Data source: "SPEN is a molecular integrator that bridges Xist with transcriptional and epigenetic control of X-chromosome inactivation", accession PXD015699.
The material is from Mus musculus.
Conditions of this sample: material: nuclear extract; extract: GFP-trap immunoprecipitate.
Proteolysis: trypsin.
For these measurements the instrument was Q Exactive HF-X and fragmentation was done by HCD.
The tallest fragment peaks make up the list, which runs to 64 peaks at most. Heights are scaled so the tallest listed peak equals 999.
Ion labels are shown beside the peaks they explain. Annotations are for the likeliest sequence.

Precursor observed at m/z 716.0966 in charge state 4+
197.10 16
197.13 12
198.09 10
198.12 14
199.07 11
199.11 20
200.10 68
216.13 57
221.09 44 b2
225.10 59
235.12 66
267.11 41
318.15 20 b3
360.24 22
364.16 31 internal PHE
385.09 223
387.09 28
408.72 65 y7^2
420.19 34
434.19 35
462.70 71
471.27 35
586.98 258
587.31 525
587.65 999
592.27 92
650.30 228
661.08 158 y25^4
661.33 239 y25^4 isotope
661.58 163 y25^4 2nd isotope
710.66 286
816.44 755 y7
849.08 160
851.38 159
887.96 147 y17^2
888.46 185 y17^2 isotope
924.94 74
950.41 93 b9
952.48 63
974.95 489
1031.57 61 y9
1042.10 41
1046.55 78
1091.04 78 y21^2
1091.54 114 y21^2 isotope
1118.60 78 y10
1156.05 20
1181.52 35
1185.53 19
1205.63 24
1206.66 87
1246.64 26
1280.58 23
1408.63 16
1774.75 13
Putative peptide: YGPPHEPDGHGLAESAQSSKPSNVMLR
Estimated confidence: probable
Competing matches: n/a
Calculated mass: 2860.3562 Da
Precursor error: +0.4 ppm
Intensity explained: 33%
Cleavages seen: 8 of 26
Organism: Mus musculus
Precursor neutral mass: 2860.357 Da